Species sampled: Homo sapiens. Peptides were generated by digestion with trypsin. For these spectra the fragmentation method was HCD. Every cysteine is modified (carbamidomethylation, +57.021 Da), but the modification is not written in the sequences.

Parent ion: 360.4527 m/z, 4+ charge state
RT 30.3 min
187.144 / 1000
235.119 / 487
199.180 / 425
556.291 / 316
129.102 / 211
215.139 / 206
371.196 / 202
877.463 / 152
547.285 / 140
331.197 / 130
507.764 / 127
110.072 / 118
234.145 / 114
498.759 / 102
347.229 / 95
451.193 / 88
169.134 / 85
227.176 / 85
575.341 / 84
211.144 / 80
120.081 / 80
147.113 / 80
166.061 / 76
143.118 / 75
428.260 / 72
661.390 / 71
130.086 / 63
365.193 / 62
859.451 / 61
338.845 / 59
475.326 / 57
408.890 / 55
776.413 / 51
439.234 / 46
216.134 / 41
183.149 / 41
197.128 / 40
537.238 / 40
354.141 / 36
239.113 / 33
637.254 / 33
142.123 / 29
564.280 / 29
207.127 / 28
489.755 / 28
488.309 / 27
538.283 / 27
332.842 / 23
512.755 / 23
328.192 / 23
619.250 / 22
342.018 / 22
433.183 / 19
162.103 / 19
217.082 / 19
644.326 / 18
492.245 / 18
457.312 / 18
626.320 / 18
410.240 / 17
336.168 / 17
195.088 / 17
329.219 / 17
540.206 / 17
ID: TLIPHTDGEKLSK (almost certain)
Mods: none
Molecular formula: C63H107N17O21
Monoisotopic mass: 1437.7827 Da
Precursor mass error: -0.7 ppm
Intensity explained: 83%
Protein match: Transcription factor AP-4 (TFAP4, Q01664)
Position in protein: 73-85
Measured neutral mass: 1437.782 Da
Stretches of unproven order: T1-L2, G8-E9
Peak annotations: Imm-H 110.07, y1-H2O 129.10, y1-NH3 130.09, y1 147.11, IP-CO internal 183.15, a2 187.14, b2-H2O 197.13, LI-CO internal 199.18, IP internal 211.14, b2 215.14, y2-H2O 216.13, TD internal 217.08, LI internal 227.18, y2 234.15, PH internal 235.12, HT internal 239.11, y3-H2O 329.22, y6++ 331.20, PHT internal 336.17, y9+++ 338.85, y3 347.23, HTD internal 354.14, y10+++ 371.20, y11+++ 408.89, y8++ 439.23, PHTD internal 451.19, y4-H2O 457.31, y4 475.33, y9-H2O++ 498.76, y9++ 507.76, y10-H2O++ 547.29, y10++ 556.29, PHTDGE internal 637.25, y6 661.39, y7 776.41, y8-H2O 859.45, y8 877.46